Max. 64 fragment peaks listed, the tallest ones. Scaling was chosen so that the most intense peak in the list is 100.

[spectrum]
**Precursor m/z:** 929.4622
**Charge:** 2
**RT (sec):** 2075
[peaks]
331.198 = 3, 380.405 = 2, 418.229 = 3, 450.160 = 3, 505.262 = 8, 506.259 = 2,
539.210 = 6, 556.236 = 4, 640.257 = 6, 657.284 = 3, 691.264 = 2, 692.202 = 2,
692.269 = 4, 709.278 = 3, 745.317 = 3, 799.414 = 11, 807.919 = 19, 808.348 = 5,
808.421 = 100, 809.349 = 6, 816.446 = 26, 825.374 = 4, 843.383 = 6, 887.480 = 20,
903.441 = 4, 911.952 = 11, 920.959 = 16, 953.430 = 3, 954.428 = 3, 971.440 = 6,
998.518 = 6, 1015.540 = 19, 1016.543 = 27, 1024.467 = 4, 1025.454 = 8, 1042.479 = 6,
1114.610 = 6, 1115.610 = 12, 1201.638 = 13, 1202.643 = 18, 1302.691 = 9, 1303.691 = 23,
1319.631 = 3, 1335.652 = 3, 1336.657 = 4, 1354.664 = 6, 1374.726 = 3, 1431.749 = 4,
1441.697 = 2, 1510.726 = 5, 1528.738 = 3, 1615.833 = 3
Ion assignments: y3 +PSK = 331.198, y4 +S = 418.229, y5 +S = 505.262, y8 +PTI = 816.446, y9 +A = 887.480, y10 +Q = 1015.540, y11 +V = 1114.610, y12 +S = 1201.638, y13 +T = 1302.691, y17 2+ = 807.919, b6 = 556.236, b7 +T = 657.284, b9 +SV = 843.383, b10 +Q = 971.440, b11 +A = 1042.479, y8-NH3 = 799.414, y10-NH3 = 998.518, b6-NH3 = 539.210, b7-NH3 = 640.257, b9-H2O = 825.374, b10-H2O = 953.430, b11-H2O = 1024.467, b11-NH3 = 1025.454, b14-H2O = 1335.652, b10-H2O 13C = 954.428, y12 13C = 1202.643, b14-H2O 13C = 1336.657
Peptide candidates:
#1 QDPSGATSVQAPTISSPSK: 0.99
Modifications: none | Chemical formula: C77H128N22O31 | Share of listed intensity explained: 47% | Bond coverage: 10 of 18 | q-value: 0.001 | Protein: Copper-containing nitrite reductase (NVIE_019250, A0A060HHW1) | Neutral mass: 1856.910 Da | Order taken from the database: Q1-D2, P3-A6, P12-I14, P17-K19

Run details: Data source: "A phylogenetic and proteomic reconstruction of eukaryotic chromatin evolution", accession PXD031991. Recorded for this sample: organism: Acanthamoeba castellanii; extract: acid-extracted histones. For digestion, trypsin was used. The measurements used Orbitrap Fusion Lumos as the mass spectrometer and CID for fragmentation.